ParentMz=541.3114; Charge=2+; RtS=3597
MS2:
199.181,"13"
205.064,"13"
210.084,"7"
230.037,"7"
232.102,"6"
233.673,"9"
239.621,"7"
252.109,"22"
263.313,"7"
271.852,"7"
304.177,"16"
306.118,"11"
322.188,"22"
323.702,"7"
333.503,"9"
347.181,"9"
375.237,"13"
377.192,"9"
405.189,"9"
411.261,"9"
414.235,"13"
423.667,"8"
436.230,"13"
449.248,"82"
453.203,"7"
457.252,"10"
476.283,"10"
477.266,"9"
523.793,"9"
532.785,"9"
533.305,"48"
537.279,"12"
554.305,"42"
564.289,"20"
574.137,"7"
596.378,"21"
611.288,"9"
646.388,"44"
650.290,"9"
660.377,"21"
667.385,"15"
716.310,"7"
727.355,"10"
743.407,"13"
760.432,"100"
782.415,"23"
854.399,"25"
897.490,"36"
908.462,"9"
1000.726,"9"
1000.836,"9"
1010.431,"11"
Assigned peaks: 375.237 y3 +ISR | 476.283 y4 +T | 533.305 y5 +G | 646.388 y6 +I | 323.702 y6^2+ | 760.432 y7 +N | 897.490 y8 +H | 449.248 y8^2+ | 322.188 b3 +AIH | 436.230 b4 +N | 743.407 y7-NH3 | 304.177 b3-H2O | 252.109 int. HN
Leading candidate: AIHNIGTISR (high)
Modifications: none
Elemental formula: C46H80N16O14
Monoisotopic mass: 1080.6040 Da
Error: +3.9 ppm
Intensity explained: 48%
Bond coverage: 6 of 9
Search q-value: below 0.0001
Species: Chlorobaculum tepidum
Neutral mass: 1080.608 Da
Order not fixed by the main ion series: A1-I2, I8-R10
Likely interfering peptide: GLKDLPPNAR (2+), giving 414.235 b4 | 457.252 y4 | 554.305 y5 | 667.385 y6 | 782.415 y7

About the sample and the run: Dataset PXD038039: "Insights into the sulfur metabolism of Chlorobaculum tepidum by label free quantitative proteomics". The sample material stems from Chlorobaculum tepidum TLS. Label-free proteomics of the green sulfur bacterium Chlorobaculum tepidum at different metabolic states: sulfur production (10 h), start (20 h) and end (40 h) of sulfur consumption after incubation. Whole cell lysates and purified extracellular sulfur globules were analysed. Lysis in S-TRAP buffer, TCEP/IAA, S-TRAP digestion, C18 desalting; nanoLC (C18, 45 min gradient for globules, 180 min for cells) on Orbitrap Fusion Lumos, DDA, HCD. Recorded for this sample: material: whole cell lysate; time: 20 hours post incubation. The proteins had been digested by trypsin. Fragmentation method: HCD.